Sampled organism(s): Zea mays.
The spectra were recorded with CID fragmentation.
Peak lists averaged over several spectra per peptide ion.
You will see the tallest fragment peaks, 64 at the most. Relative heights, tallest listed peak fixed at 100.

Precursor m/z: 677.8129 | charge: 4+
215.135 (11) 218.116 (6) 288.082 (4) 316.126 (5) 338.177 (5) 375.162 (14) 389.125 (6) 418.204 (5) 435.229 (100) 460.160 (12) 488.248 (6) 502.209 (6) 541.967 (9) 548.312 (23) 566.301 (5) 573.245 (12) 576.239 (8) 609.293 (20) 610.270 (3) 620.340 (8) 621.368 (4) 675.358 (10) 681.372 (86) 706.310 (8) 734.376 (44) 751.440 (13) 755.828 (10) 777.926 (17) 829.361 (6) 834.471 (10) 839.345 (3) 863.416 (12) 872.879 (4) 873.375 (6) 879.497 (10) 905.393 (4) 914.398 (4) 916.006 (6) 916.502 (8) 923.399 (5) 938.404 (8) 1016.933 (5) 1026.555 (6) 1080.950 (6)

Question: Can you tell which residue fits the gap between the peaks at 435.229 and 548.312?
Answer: Gap of 113.083 observed, consistent with residue mass 113.084 for leucine or isoleucine (L/I).

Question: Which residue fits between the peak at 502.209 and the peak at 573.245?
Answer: For a gap of 71.036, the match is alanine (A), with residue mass 71.037.

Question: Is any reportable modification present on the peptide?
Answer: None to report.

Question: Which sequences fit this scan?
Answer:
1. ITGDDAPGETWHMVFSTEGEIPYR (confidence 0.99)

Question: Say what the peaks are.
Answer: {"215.135": "b2", "218.116": "y3++", "288.082": "int. GDD", "338.177": "y2", "389.125": "int. TGDD", "418.204": "y3-NH3", "435.229": "y3", "502.209": "b5", "548.312": "y4", "573.245": "b6", "734.376": "y6", "755.828": "b14++", "829.361": "b15++", "863.416": "y7", "872.879": "b16++", "873.375": "b16++ iso1", "914.398": "b17-H2O++", "923.399": "b17++", "1080.950": "b20++"}

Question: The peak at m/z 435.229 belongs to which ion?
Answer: The peak at m/z 435.229 belongs to y3, i.e. the last 3 residues (PYR), charge 1+.

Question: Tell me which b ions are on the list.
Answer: b2, b5, b6, b14, b15, b16, b17 and b20.

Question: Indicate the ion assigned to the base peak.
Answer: Ion y3 is the peak at m/z 435.229: the last 3 residues (PYR), charge 1+.

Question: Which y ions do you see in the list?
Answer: y2, y3, y4, y6 and y7.